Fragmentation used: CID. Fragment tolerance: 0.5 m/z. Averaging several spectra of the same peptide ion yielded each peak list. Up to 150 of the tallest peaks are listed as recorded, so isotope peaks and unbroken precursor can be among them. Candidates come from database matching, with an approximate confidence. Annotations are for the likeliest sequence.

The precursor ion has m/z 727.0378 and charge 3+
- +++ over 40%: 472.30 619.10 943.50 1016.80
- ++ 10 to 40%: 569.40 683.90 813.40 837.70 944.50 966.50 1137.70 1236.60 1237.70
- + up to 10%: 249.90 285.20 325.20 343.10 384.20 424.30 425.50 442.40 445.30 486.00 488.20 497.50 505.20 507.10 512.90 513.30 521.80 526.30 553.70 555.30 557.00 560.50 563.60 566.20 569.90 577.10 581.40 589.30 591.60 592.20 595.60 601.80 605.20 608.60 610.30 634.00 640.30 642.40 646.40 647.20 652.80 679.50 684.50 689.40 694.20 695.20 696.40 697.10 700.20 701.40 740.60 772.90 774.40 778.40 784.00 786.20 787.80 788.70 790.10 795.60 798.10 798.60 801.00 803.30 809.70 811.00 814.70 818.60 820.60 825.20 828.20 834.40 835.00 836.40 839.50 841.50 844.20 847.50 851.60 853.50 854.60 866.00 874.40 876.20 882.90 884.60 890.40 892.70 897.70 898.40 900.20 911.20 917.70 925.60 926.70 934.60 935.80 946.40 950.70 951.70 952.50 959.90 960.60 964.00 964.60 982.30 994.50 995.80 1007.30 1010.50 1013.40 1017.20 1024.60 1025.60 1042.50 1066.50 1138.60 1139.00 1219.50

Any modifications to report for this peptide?
Nope.

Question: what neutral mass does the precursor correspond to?
The neutral mass is 2178.092 Da, from (m/z − 1.00728) × 3.

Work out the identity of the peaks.
y5 589.30, y8 943.50, y8++ 472.30, y9 1042.50, y12++ 683.90, b3 285.20, b4 384.20, b8 813.40, b11 1137.70, b11++ 569.40, b12 1236.60, b12++ 619.10, b19++ 1016.80, b10 or y9-H2O 1024.60, y8 M+1 944.50, b11 M+1 1138.60, b12 M+1 1237.70

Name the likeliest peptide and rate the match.
NGIVNDSLPNLVPEQRGDIE - 99%

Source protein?
Putative 2-hydroxyacid dehydrogenase UNK4.10 (SPAC2E11.10, O14075), residues 315 to 334.

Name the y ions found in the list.
y5, y8, y9 and y12.

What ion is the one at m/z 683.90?
m/z 683.90 = y12++; the last 12 residues (PNLVPEQRGDIE), charge 2+.